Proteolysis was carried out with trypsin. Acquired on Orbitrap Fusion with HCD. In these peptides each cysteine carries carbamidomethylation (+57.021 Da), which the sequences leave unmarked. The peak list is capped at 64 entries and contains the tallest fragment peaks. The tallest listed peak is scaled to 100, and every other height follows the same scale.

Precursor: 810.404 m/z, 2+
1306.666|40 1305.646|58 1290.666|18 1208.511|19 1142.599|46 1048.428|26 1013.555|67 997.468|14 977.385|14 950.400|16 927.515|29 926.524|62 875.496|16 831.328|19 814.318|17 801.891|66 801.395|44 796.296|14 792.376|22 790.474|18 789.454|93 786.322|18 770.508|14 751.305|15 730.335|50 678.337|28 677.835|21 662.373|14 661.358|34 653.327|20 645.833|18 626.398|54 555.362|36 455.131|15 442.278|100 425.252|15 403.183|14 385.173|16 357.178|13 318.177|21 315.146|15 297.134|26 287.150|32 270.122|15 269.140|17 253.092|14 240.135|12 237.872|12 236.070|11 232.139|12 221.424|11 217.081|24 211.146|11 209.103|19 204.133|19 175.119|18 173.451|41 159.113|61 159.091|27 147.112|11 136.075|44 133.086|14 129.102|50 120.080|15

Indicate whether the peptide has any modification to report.
No, nothing to report.

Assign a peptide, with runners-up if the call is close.
QWYESHYALPLGR
Est. probability: 99%

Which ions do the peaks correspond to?
  175.119 y1
  232.139 y2
  442.278 y4
  555.362 y5
  626.398 y6
  789.454 y7
  926.524 y8
  1013.555 y9
  1142.599 y10
  1305.646 y11
  653.327 y11^2+
  315.146 b2
  831.328 b6
  425.252 y4-NH3
  297.134 b2-H2O
  814.318 b6-NH3
  977.385 b7-NH3
  1048.428 b8-NH3
  287.150 a2
  801.395 prec-H2O^2+
  801.891 prec-NH3^2+
  211.146 int LP
  217.081 int ES
  136.075 Y immonium
  159.091 W immonium

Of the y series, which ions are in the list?
y1, y2, y4, y5, y6, y7, y8, y9, y10 and y11.

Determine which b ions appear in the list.
b2 and b6.